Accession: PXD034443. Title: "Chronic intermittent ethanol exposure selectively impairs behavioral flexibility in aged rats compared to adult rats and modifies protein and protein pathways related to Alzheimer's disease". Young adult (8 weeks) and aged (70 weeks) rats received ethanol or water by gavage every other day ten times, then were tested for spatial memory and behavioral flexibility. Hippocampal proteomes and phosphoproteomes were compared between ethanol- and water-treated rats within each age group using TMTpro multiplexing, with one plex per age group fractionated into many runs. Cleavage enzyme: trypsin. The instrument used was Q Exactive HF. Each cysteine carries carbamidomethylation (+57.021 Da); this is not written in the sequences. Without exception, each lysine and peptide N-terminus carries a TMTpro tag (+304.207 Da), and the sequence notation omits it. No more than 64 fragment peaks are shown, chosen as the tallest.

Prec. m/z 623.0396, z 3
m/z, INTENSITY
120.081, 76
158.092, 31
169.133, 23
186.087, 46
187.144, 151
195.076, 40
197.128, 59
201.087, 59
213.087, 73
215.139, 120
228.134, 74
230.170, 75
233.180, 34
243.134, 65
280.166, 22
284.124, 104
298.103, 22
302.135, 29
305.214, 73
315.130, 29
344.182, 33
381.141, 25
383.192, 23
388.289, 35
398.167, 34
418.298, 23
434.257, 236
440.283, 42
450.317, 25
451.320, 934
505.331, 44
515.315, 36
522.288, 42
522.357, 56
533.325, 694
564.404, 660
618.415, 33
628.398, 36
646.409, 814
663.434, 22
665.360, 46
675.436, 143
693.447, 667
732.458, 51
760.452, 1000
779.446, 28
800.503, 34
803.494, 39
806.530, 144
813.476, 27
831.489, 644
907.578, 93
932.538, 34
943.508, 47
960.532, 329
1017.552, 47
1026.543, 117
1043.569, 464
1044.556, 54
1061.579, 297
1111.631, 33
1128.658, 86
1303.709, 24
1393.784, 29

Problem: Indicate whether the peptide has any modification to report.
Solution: Modifications to report: none.

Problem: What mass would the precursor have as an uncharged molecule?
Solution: 1866.097 Da. Working: subtract the proton mass 1.00728 from the m/z, then multiply by 3.

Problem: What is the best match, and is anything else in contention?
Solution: EVLNAETIEIK - 99%

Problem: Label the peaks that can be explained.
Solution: internal NA-CO (158.092) | internal NA (186.087) | internal TI-CO (187.144) | internal TI-H2O (197.128) | internal AE (201.087) | internal TI (215.139) | internal LN (228.134) | internal IE (243.134) | internal AET-H2O (284.124) | internal AET (302.135) | whole tag (305.214) | internal NAE (315.130) | internal ETI (344.182) | b1 (434.257) | y1 (451.320) | a2 (505.331) | b2-H2O (515.315) | b2 (533.325) | y2 (564.404) | a3 (618.415) | b3-H2O (628.398) | b3 (646.409) | y3-H2O (675.436) | y3 (693.447) | a4 (732.458) | b4 (760.452) | a5 (803.494) | y4 (806.530) | b5-H2O (813.476) | b5 (831.489) | y5 (907.578) | a6 (932.538) | b6-NH3 (943.508) | b6 (960.532) | b7-H2O (1043.569) | b7-NH3 (1044.556) | b7 (1061.579) | b9 (1303.709)

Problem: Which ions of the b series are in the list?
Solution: b1, b2, b3, b4, b5, b6, b7 and b9.